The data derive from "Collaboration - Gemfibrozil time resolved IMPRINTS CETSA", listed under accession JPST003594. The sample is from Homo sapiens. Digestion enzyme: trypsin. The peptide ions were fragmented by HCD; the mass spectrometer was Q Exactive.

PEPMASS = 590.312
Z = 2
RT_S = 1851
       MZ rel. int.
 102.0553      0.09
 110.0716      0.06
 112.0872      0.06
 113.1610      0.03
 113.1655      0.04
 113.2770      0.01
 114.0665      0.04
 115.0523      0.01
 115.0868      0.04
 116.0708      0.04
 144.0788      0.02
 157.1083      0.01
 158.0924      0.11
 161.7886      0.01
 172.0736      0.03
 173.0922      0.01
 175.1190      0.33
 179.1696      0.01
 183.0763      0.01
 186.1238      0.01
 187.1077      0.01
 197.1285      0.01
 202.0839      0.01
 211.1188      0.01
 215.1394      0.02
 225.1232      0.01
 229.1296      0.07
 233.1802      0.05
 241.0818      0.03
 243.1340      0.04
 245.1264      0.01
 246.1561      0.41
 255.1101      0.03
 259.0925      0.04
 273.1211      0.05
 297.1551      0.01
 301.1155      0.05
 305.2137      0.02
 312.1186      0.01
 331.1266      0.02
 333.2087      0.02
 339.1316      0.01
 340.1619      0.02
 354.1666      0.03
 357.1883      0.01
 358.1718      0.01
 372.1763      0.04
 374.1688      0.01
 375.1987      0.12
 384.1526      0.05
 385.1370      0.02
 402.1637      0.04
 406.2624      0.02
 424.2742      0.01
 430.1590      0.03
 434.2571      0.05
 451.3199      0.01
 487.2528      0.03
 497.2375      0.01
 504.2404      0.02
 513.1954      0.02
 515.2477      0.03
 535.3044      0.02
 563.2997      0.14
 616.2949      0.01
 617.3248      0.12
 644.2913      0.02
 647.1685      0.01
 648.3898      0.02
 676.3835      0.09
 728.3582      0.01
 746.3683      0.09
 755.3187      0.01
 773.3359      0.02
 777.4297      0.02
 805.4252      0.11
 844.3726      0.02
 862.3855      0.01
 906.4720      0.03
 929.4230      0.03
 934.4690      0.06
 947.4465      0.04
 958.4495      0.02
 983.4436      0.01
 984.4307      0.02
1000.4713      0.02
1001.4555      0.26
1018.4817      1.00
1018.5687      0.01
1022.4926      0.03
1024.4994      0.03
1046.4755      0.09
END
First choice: (tmtpro)-EELEEAR (confidence 90%); (tmtpro)-EEIEEAR (confidence 10%)
The sequence fits with Ile and with Leu.
Modifications: a TMTpro tag on the N-terminus
Molecular formula: C43[13C]7H83N11[15N]2O19
Calculated mass: 1178.6104 Da
Bond coverage: 6 of 6
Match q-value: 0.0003
Neutral mass: 1178.609 Da
Order taken from the database: none
What each peak is (top candidate):
175.12 y1+ +R
246.16 y2+ +A
375.20 y3+ +E
504.24 y4+ +E
617.32 y5+ +L
746.37 y6+ +E
434.26 b1+ +(tmtpro)-E
563.30 b2+ +E
676.38 b3+ +L
805.43 b4+ +E
934.47 b5+ +E
157.11 y1-H2O+
158.09 y1-NH3+
229.13 y2-NH3+
357.19 y3-H2O+
358.17 y3-NH3+
728.36 y6-H2O+
406.26 a1+
535.30 a2+
648.39 a3+
777.43 a4+
906.47 a5+
354.17 int. ELE-H2O
372.18 int. ELE
102.06 imm. E
112.09 imm. R-NH3
305.21 tag ion